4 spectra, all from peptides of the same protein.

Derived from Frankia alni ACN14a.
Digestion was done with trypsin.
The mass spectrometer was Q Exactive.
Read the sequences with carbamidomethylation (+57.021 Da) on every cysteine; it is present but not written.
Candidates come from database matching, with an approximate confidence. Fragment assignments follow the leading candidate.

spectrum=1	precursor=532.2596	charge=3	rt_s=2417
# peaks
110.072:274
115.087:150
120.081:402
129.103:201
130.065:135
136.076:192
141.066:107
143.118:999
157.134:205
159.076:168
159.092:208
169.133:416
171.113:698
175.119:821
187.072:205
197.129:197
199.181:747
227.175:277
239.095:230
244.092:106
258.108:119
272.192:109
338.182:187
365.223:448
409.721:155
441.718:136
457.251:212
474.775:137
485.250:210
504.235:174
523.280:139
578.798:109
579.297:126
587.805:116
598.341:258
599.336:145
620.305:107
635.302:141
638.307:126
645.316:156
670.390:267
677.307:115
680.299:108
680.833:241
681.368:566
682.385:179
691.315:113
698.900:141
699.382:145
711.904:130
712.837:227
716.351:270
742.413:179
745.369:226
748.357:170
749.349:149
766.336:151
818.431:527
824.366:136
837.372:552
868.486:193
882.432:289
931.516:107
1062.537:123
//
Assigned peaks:
y1 +R	175.119
y2 +Y	338.182
y3 +F	485.250
y4 +I	598.341
y5 +M[Oxidation]	745.369
y6 +H	882.432
y6²⁺	441.718
y10²⁺	677.307
y11²⁺ +A	712.837
y12²⁺ +A	748.357
b2 +VA	171.113
y5-CH4SO	681.368
y6-CH4SO	818.431
y6-CH4SO²⁺	409.721
y7-CH4SO	931.516
y10-CH4SO²⁺	645.316
y11-CH4SO²⁺	680.833
y12-CH4SO²⁺	716.351
b11-H2O²⁺	620.305
a2	143.118
internal AAD	258.108
Imm-H	110.072
Imm-F	120.081
Imm-Y	136.076
Rank 1: VAADENLHM[Oxidation]IFYR (confidence 99%)

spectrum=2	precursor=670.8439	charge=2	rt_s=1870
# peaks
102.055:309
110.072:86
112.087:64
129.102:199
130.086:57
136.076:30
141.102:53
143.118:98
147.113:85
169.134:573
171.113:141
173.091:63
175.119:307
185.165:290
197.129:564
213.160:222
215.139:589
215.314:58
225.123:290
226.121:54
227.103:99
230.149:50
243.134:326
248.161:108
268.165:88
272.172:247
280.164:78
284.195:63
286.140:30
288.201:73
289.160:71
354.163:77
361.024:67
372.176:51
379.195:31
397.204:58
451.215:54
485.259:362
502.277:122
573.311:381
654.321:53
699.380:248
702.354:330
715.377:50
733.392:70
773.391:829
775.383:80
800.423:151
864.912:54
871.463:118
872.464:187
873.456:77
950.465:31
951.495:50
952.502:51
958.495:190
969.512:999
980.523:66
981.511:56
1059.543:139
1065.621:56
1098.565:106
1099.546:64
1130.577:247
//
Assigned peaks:
y1 +R	175.119
y2 +N	289.160
y4 +NV	502.277
y5 +A	573.311
y6 +E	702.354
y7 +A	773.391
y8 +V	872.464
y9 +P	969.512
y9²⁺	485.259
b2 +EL	243.134
b3 +E	372.176
y9-H2O	951.495
b2-H2O	225.123
b3-H2O	354.163
b4-H2O	451.215
a1	102.055
a2	215.139
internal VA-CO	143.118
internal PV-CO	169.134
internal VA	171.113
internal PV	197.129
internal EP	227.103
internal PVA	268.165
Imm-R-NH3	112.087
y9-H2O isotope	952.502
Rank 1: ELEPVAEANVNR (confidence 99%)

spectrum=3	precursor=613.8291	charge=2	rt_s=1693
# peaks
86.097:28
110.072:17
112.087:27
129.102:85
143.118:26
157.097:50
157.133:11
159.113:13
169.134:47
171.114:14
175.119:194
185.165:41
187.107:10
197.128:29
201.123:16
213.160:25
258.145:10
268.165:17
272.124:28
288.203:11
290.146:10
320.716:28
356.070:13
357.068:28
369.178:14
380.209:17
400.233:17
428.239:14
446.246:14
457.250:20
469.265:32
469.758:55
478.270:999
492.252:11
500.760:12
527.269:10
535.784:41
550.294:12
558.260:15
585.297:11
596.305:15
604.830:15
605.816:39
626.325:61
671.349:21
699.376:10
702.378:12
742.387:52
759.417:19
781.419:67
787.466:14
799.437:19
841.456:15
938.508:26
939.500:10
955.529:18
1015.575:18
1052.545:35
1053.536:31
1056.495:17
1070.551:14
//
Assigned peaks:
y1 +R	175.119
y2 +D	290.146
y3 +R	446.246
y6 +ALE	759.417
y6²⁺	380.209
y8 +PV	955.529
y8²⁺	478.270
y9 +D	1070.551
y9²⁺	535.784
b2 +GV	157.097
b3 +D	272.124
b4 +P	369.178
b8	781.419
b9²⁺ +R	469.265
b10 +D	1052.545
y3-H2O	428.239
y4-NH3	558.260
y5-NH3	671.349
y6-NH3	742.387
y7-NH3	841.456
y8-NH3	938.508
y8-NH3²⁺	469.758
y9-NH3	1053.536
y9-NH3²⁺	527.269
a2	129.102
prec-H2O²⁺	604.830
internal VA-CO	143.118
internal PV-CO	169.134
internal VA	171.114
internal PV	197.128
internal PVA	268.165
Imm-L/I	86.097
Imm-R-NH3	112.087
Rank 1: GVDPVALERDR (confidence 99%)

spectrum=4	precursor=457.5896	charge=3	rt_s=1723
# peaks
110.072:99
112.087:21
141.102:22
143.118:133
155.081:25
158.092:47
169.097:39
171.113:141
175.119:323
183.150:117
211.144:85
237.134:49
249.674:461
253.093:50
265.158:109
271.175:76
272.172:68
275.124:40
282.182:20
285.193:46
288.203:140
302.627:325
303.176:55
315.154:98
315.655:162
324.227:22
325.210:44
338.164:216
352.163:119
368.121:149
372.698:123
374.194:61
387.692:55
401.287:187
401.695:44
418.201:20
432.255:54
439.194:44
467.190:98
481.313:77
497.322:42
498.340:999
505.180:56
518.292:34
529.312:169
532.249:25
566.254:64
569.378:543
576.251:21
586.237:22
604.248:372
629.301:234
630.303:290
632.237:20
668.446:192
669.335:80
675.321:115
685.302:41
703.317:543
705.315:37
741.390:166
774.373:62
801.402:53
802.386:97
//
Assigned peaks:
y1 +R	175.119
y2 +L	288.203
y3 +I	401.287
y4 +P	498.340
y4²⁺	249.674
y5 +A	569.378
y5²⁺	285.193
y6 +V	668.446
b2 +VH	237.134
b3 +H	374.194
b5 +DD	604.248
b5²⁺	302.627
b6 +V	703.317
b6²⁺	352.163
b7 +V	802.386
b7²⁺	401.695
y1-NH3	158.092
y2-NH3	271.175
y4-NH3	481.313
b5-H2O	586.237
b6-H2O	685.302
a5	576.251
a6	675.321
internal AP-CO	141.102
internal VA-CO	143.118
internal AP	169.097
internal VA	171.113
internal PI-CO	183.150
internal PI	211.144
internal HD	253.093
internal HH	275.124
internal API	282.182
internal PIL	324.227
internal HDD	368.121
internal HDDV	467.190
internal HHDD	505.180
Imm-H	110.072
Imm-R-NH3	112.087
Rank 1: VHHDDVVAPILR (confidence 99%)

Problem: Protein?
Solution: Acyl-ACP desaturase (FRAAL0670, Q0RSW0).

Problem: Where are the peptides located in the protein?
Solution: ELEPVAEANVNR (12-23), GVDPVALERDR (119-129), VAADENLHMIFYR (181-193), VHHDDVVAPILR (245-256).

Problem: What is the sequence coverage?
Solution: Coverage 15% (48/312 residues).